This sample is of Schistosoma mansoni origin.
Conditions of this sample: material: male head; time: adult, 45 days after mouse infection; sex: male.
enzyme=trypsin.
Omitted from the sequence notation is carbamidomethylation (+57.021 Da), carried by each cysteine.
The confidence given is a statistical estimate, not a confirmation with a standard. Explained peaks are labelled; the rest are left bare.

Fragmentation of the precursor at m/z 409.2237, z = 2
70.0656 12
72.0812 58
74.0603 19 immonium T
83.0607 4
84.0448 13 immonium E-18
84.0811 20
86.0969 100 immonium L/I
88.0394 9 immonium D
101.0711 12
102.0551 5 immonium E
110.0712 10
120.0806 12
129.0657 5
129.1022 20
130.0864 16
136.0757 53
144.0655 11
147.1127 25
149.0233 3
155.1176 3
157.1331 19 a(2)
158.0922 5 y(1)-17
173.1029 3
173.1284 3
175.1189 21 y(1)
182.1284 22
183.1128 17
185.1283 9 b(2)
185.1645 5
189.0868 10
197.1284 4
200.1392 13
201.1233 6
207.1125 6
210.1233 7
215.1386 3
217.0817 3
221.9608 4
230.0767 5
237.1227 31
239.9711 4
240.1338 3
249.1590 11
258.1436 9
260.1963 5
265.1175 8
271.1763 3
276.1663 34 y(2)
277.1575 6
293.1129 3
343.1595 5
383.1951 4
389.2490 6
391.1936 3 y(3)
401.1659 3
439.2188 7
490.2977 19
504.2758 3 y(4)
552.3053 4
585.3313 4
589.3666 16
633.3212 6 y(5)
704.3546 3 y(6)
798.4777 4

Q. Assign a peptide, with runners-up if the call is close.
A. LAEIDTR
Match confidence: 0.99

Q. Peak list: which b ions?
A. b2.

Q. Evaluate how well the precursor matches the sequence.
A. Theory gives m/z 409.2243; the error is then -1.6 ppm.

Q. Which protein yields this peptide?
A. Putative synaptobrevin (G4V9V4), residues 41 to 47.